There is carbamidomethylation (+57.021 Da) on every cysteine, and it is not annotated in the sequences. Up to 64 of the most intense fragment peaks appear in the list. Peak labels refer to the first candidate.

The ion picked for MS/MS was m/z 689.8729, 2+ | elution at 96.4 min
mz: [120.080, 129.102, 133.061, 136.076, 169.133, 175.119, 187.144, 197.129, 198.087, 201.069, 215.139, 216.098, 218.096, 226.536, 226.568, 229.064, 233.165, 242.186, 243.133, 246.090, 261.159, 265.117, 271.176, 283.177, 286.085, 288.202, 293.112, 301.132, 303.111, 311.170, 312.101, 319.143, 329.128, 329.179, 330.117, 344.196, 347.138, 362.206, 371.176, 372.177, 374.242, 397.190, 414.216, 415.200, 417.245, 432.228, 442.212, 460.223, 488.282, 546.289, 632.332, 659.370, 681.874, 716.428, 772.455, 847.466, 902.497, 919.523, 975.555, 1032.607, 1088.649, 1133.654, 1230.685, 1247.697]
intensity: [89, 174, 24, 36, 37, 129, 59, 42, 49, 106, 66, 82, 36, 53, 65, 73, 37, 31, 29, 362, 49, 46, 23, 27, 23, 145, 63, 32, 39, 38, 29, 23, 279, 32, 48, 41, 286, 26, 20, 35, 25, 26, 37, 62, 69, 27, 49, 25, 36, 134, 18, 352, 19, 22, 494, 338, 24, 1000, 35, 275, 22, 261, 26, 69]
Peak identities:
120.080: immonium F
175.119: y1
187.144: int. TL-CO
197.129: int. TL-H2O
198.087: int. NT-H2O
215.139: int. TL
216.098: int. NT
218.096: a2
229.064: b2-NH3
233.165: int. LF-CO
243.133: int. IE
246.090: b2
261.159: int. LF
271.176: y2-NH3
288.202: y2
311.170: int. NTL-H2O
319.143: a3
329.128: b3-H2O
329.179: int. NTL
344.196: int. TLF-H2O
347.138: b3
362.206: int. TLF
372.177: int. IEE
374.242: int. LFI
417.245: y3
432.228: a4
442.212: b4-H2O
460.223: b4
546.289: y4
659.370: y5
772.455: y6
902.497: y7-NH3
919.523: y7
1032.607: y8
1133.654: y9
1247.697: y10
Shortlist: {"MNTLFIIEELR": "very high"}
Molecular formula: C62H103N15O18S
Bond coverage: 10 of 10
Source protein: HD superfamily hydrolase of NAD metabolism (Ferpe_0964, H9UC31)
Neutral mass: 1377.731 Da
Residues whose order the peaks leave open: none

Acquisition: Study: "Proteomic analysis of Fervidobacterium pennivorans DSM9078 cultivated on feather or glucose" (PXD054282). Sample origin: Fervidobacterium pennivorans DSM 9078. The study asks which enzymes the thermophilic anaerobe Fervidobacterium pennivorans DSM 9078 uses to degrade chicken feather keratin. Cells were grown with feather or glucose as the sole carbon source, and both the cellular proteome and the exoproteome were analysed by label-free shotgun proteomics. The sample: strain: DSM 9078; genome: CP003260. enzyme=trypsin. Run on Orbitrap Exploris 480.